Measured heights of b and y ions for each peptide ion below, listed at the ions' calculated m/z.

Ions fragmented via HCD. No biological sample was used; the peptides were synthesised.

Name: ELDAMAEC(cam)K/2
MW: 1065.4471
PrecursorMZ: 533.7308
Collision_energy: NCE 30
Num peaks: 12
147.113 11 y1
243.134 11 b2
307.143 58 y2
319.635 3 y5++
358.161 4 b3
429.198 4 b4
436.186 21 y3
507.223 100 y4
638.264 79 y5
709.301 40 y6
824.328 90 y7
937.412 4 y8

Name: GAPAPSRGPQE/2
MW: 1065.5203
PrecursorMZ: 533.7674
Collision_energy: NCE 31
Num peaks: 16
129.066 2 b2
148.060 14 y1
226.119 11 b3
297.156 8 b4
373.172 2 y3
385.693 57 y7++
396.212 3 b9++
421.212 4 y8++
430.193 2 y4
469.738 58 y9++
637.342 4 b7
673.326 9 y6
770.379 100 y7
791.416 2 b9
841.416 11 y8
938.469 8 y9

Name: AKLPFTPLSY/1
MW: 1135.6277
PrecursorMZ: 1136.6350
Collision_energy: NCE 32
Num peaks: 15
200.139 10 b2
269.113 10 y2
313.223 12 b3
382.197 3 y3
410.276 6 b4
479.250 100 y4
557.345 9 b5
580.298 31 y5
658.392 60 b6
755.445 5 b7
824.419 61 y7
868.529 9 b8
937.503 26 y8
955.561 11 b9
1065.598 2 y9

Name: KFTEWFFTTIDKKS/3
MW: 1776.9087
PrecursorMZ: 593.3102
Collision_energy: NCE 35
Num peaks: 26
106.050 12 y1
181.624 4 y3++
234.145 48 y2
276.171 14 b2
295.679 8 y5++
346.203 16 y6++
346.674 6 b5++
362.240 74 y3
377.218 8 b3
396.727 20 y7++
470.261 12 y8++
477.267 58 y4
506.261 28 b4
543.795 2 y9++
544.266 4 b8++
590.351 46 y5
691.398 60 y6
692.340 76 b5
751.880 4 y12++
792.446 74 y7
825.414 4 y13++
839.409 100 b6
939.515 38 y8
986.477 24 b7
1086.583 14 y9
1272.662 4 y10

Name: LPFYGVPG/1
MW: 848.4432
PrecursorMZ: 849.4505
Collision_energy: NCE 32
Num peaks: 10
173.092 2 y2
211.144 44 b2
272.160 100 y3
329.182 59 y4
358.213 56 b3
492.245 40 y5
521.276 27 b4
578.297 29 b5
639.314 6 y6
736.366 40 y7

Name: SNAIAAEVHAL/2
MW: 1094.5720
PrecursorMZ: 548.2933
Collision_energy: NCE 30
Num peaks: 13
132.102 8 y1
202.082 73 b2
203.139 2 y2
273.119 100 b3
340.198 40 y3
386.203 10 b4
439.266 12 y4
457.241 2 b5
568.309 7 y5
639.346 26 y6
710.383 86 y7
823.467 25 y8
894.504 19 y9

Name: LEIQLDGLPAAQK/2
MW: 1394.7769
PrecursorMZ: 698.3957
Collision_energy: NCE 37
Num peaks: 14
147.113 5 y1
243.134 73 b2
275.171 10 y2
346.208 16 y3
356.218 8 b3
417.246 6 y4
484.277 4 b4
514.298 100 y5
627.382 4 y6
684.404 19 y7
799.431 21 y8
912.515 23 y9
1040.573 4 y10
1153.658 2 y11

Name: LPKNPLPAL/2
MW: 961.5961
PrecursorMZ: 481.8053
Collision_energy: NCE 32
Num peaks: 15
132.102 31 y1
203.139 10 y2
211.144 11 b2
275.671 9 b5++
300.192 100 y3
332.213 3 b6++
339.239 8 b3
425.263 19 y8++
453.282 31 b4
510.329 5 y5
550.335 58 b5
624.372 2 y6
663.419 44 b6
752.466 9 y7
849.519 15 y8

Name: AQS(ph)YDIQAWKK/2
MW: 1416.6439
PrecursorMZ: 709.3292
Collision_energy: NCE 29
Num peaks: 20
147.113 37 y1
200.103 89 b2
275.208 57 y2
367.101 20 b3
387.237 3 y6++
444.751 3 y7++
461.287 49 y3
526.282 10 y8++
532.324 63 y4
609.781 20 y9++
645.192 22 b5
673.811 3 y10++
758.276 5 b6
773.467 58 y6
886.334 3 b7
888.494 73 y7
957.371 7 b8
1051.557 100 y8
1143.451 3 b9
1218.555 49 y9

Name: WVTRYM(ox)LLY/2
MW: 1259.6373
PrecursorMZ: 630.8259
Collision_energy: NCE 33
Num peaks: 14
182.081 41 y1
286.155 17 b2
295.165 24 y2
353.687 3 b5++
427.205 52 b6++
483.747 15 b7++
540.289 3 b8++
543.304 8 b4
706.367 6 b5
853.403 54 b6
966.487 100 b7
975.497 41 y7
1074.565 11 y8
1079.571 24 b8

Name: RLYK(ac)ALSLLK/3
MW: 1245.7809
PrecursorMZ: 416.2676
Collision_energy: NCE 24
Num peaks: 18
147.113 18 y1
260.197 22 y2
270.192 12 b2
287.202 12 y5++
302.184 77 b4++
337.703 17 b5++
373.281 12 y3
407.773 8 y7++
433.256 21 b3
437.761 3 b7++
460.313 100 y4
573.397 77 y5
603.361 46 b4
644.434 98 y6
674.398 77 b5
787.482 2 b6
814.540 6 y7
987.599 5 b8

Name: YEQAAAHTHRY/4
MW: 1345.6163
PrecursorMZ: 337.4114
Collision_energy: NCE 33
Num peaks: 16
238.124 3 y3++
262.133 5 y6+++
285.812 4 y7+++
293.113 22 b2
337.154 3 b9+++
338.182 19 y2
357.178 41 y5++
392.696 18 y6++
421.172 15 b3
428.215 15 y7++
463.733 5 y8++
475.241 42 y3
492.209 3 b4
576.289 100 y4
713.348 21 y5
784.385 8 y6

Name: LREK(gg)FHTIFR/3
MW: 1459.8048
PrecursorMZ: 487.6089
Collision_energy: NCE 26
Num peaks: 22
175.119 9 y1
268.663 2 y4++
270.192 3 b2
321.190 3 b4++
322.187 8 y2
337.193 26 y5++
394.724 6 b5++
399.235 6 b3
410.727 3 y6++
435.271 28 y3
463.254 88 b6++
513.778 27 b7++
531.796 10 y7++
536.319 100 y4
570.320 7 b8++
596.317 6 y8++
641.373 6 b4
643.854 9 b9++
673.378 20 y5
788.441 18 b5
820.446 3 y6
925.500 2 b6

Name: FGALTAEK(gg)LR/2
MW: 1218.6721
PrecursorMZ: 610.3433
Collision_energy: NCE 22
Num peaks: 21
175.119 9 y1
205.097 11 b2
276.134 44 b3
288.203 9 y2
389.218 20 b4
416.238 4 y6++
472.780 15 y7++
490.266 13 b5
508.298 16 y8++
530.341 11 y3
536.809 10 y9++
561.303 7 b6
659.383 32 y4
690.346 5 b7
730.421 57 y5
831.468 100 y6
932.484 5 b8
944.552 22 y7
1015.589 6 y8
1045.568 8 b9
1072.611 6 y9